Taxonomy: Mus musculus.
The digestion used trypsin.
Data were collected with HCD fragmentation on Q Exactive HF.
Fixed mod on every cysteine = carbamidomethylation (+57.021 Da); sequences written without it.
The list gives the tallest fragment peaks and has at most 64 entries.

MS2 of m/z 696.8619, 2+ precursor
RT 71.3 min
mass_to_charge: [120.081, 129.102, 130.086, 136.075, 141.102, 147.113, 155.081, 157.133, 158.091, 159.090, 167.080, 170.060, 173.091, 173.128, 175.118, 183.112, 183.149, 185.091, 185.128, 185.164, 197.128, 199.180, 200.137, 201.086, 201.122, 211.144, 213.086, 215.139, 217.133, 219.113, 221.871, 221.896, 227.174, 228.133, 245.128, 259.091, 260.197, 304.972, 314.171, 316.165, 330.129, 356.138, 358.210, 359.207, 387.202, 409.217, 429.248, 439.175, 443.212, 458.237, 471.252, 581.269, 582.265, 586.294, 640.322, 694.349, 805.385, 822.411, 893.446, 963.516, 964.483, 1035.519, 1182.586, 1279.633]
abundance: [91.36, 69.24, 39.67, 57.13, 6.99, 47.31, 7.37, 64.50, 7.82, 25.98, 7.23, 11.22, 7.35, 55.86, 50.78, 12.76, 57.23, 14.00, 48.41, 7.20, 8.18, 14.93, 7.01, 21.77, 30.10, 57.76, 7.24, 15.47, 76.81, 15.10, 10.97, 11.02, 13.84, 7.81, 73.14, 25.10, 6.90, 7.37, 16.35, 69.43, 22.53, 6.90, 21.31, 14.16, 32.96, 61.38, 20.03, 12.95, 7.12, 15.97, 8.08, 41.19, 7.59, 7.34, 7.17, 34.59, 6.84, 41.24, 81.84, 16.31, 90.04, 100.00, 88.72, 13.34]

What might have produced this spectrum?
LPFAAAQIGN[Deamidated]SFR - confident, 98%

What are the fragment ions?
y10 (1035.519) | F immonium (120.081) | y9 (964.483) | y11 (1182.586) | y8 (893.446) | PF-CO internal (217.133) | PF internal (245.128) | PFA internal (316.165) | y3 (409.217) | b2 (211.144) | a2 (183.149) | y1 (175.118) | y7 (822.411) | y5 (581.269) | y6 (694.349) | PFAA internal (387.202) | b3 (358.210) | b4 (429.248) | PFAAA internal (458.237) | FA internal (219.113) | y12 (1279.633) | y1-NH3 (158.091) | PFAAAQ internal (586.294) | y12²⁺ (640.322) | y7-NH3 (805.385)

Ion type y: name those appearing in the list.
y1, y3, y5, y6, y7, y8, y9, y10, y11 and y12.

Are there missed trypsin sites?
No missed cleavages.